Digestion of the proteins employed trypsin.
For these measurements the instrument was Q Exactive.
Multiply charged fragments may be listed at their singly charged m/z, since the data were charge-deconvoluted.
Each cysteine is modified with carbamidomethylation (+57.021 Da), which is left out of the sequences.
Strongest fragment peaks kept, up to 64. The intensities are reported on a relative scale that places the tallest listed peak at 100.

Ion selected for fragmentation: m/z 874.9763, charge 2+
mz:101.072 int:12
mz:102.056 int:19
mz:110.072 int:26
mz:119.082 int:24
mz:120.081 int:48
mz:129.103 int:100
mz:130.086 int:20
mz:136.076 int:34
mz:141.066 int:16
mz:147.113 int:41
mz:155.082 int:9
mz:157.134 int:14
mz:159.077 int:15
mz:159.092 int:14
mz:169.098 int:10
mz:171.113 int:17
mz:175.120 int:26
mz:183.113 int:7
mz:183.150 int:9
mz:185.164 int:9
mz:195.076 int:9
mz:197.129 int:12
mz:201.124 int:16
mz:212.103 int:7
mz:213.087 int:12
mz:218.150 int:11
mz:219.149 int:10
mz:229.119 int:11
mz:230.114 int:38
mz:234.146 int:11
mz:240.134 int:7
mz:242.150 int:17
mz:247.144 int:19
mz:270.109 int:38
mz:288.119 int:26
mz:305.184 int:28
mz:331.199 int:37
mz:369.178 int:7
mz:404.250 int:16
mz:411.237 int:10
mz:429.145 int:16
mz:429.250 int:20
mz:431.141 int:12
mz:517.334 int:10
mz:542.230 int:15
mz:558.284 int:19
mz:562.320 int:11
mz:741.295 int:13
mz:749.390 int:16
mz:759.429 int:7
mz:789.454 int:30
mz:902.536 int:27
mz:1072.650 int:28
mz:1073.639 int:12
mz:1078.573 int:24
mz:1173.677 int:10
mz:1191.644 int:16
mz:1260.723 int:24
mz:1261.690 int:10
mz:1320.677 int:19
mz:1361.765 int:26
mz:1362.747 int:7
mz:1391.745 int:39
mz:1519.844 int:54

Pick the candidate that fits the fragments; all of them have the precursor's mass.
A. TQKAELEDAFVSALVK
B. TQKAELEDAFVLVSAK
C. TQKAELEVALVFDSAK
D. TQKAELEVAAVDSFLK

B, sequence TQKAELEDAFVLVSAK. Ion matches (b and y): 9 for A, 12 for B, 10 for C and 8 for D.

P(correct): 99%
Annotation:
129.103	y1-H2O
1519.844	y14
120.081	imm(F)
147.113	y1
1391.745	y13
230.114	b2
305.184	y3
1078.573	y10
130.086	y1-NH3
429.250	b4
102.056	imm(E)
558.284	b5
1191.644	y11
404.250	y4
201.124	y2-NH3
101.072	imm(Q)
213.087	b2-NH3
218.150	y2
517.334	y5
411.237	b4-H2O
212.103	b2-H2O